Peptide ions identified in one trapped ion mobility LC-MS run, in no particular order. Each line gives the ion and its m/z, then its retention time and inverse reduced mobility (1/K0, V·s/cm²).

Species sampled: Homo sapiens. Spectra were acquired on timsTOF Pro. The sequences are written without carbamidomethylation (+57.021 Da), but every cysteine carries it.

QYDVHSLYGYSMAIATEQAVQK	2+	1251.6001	75.0	1.281
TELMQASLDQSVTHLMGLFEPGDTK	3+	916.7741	102.0	1.008
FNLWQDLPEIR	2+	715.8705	89.5	0.966
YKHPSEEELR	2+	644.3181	17.8	0.915
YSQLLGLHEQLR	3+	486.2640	49.0	0.826
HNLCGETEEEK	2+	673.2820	14.0	0.930
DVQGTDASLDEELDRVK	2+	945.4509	54.7	1.212
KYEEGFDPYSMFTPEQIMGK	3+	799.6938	83.8	0.917
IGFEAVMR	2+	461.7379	52.1	0.783
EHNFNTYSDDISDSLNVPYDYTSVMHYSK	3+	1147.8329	76.8	1.115
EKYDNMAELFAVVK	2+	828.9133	73.8	1.072
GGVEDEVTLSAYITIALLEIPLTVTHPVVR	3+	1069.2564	114.6	1.253
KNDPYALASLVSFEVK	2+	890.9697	79.0	1.128
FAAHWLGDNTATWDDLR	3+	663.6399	70.8	0.859
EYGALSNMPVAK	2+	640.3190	47.2	0.935
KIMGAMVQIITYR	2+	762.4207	62.3	1.030
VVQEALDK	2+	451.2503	22.2	0.782
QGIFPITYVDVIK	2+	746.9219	89.4	1.059
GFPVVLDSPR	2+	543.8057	58.0	0.892
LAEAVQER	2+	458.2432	20.6	0.812
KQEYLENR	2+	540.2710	11.4	0.835
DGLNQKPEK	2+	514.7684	3.8	0.852
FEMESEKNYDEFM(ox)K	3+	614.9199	44.2	0.849
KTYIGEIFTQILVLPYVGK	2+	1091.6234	104.6	1.266
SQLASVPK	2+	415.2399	24.6	0.773
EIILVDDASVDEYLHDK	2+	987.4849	73.5	1.244
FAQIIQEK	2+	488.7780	37.4	0.836
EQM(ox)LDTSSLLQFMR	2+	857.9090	85.3	1.078